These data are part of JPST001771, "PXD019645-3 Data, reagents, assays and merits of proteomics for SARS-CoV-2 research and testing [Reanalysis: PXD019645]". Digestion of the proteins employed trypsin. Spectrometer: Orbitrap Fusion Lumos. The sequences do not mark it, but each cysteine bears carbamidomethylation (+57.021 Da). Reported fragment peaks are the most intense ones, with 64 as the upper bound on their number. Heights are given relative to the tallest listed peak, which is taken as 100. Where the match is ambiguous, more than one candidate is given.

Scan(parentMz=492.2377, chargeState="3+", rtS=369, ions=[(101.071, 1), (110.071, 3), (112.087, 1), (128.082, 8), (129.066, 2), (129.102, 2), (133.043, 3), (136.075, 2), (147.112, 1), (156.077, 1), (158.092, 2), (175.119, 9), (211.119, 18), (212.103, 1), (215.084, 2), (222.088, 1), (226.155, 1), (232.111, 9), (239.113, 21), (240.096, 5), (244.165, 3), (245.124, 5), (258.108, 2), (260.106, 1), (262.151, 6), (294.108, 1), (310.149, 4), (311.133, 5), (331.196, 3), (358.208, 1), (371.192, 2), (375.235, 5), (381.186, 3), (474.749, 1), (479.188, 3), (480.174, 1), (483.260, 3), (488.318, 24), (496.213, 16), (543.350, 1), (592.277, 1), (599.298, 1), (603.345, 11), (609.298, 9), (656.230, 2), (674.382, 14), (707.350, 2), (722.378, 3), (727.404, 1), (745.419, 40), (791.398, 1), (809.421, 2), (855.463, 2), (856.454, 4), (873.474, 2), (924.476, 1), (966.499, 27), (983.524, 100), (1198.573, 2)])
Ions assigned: 147.112 (y1+ +K) | 244.165 (y2+ +P) | 331.196 (y3+ +S) | 543.350 (y5+ +VI) | 924.476 (y8+ +DEH) | 260.106 (b2+ +CV) | 129.102 (y1-H2O+) | 226.155 (y2-H2O+) | 1198.573 (y10-NH3+) | 599.298 (y10-H2O++) | 133.043 (a1+) | 232.111 (a2+) | 101.071 (immonium Q) | 110.071 (immonium H) | 136.075 (immonium Y)
Likeliest peptide: CVQYDEHVISPK
Conf.: fairly high, 90%
Mods: only the fixed ones | Formula: C64H99N17O21S | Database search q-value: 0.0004 | Order not shown by the fragments: C1-V2, Q3-Y4, D5-H7, V8-I9